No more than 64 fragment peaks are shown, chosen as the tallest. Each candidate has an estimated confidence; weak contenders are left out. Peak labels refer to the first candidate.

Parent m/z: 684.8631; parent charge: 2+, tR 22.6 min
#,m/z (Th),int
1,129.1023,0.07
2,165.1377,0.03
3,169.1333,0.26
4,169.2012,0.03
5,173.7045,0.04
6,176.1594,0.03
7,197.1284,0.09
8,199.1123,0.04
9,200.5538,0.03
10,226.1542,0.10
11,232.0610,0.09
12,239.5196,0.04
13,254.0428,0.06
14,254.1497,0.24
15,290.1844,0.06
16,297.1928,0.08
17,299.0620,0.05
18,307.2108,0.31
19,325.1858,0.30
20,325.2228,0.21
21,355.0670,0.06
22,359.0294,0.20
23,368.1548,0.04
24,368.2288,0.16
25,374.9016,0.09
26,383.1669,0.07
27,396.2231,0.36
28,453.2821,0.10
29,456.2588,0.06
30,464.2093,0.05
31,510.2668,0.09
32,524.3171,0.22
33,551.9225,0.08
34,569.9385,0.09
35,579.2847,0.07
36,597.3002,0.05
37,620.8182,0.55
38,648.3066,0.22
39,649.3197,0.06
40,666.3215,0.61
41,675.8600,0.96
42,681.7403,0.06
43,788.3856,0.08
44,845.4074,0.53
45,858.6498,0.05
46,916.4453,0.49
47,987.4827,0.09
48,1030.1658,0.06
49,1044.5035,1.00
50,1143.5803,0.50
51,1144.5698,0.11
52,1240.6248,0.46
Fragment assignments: 456.2588 = y4 | 788.3856 = y8 | 845.4074 = y9 | 916.4453 = y10 | 987.4827 = y11 | 1044.5035 = y12 | 1143.5803 = y13 | 1240.6248 = y14 | 620.8182 = y14++ | 226.1542 = b2 | 325.2228 = b3 | 453.2821 = b5 | 524.3171 = b6 | 307.2108 = b3-H2O | 675.8600 = precursor-H2O++ | 169.1333 = int. PV-CO | 197.1284 = int. PV | 254.1497 = int. PVG | 325.1858 = int. PVGA | 396.2231 = int. PVGAA
Candidates:
1. KPVGAAGGSSTPSPR	99%
Monoisotopic mass: 1367.7157 Da
Species: Homo sapiens
Precursor neutral mass: 1367.712 Da
Order not shown by the fragments: G8-T11, P12-R15

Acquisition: The origin of the sample is Homo sapiens. These are HCD spectra.